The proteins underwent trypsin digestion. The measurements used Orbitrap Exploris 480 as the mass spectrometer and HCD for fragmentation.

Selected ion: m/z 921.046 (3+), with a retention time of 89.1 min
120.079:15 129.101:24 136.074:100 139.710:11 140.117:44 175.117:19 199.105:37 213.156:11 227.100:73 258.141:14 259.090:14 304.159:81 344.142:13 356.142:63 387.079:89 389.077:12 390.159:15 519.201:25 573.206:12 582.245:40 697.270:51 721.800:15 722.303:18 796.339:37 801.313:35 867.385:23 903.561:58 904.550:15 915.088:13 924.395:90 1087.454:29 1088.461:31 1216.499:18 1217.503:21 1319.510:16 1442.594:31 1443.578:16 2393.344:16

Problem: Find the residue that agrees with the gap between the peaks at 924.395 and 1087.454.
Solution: For a gap of 163.059, the match is tyrosine (Y), with residue mass 163.063.

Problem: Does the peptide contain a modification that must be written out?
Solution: The answer is no.

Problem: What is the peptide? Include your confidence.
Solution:
- LDLDDNDPEYEPEEYGAVDYDER	0.99

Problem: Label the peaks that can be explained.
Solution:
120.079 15 ?
129.101 24 ?
136.074 100 Y immonium
139.710 11 ?
140.117 44 ?
175.117 19 y1
199.105 37 int PE-CO
213.156 11 ?
227.100 73 int PE
258.141 14 ?
259.090 14 int EE
304.159 81 y2
344.142 13 int DLD
356.142 63 int EPE
387.079 89 ?
389.077 12 ?
390.159 15 y6-NH3++
519.201 25 int PEYE
573.206 12 ?
582.245 40 y4
697.270 51 y5
721.800 15 y12++
722.303 18 y12++ iso1
796.339 37 y6
801.313 35 b7
867.385 23 ?
903.561 58 ?
904.550 15 ?
915.088 13 ?
924.395 90 y8
1087.454 29 y9
1088.461 31 y9 iso1
1216.499 18 y10
1217.503 21 y10 iso1
1319.510 16 b11
1442.594 31 y12
1443.578 16 ?
2393.344 16 ?

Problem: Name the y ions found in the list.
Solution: y1, y2, y4, y5, y6, y8, y9, y10 and y12.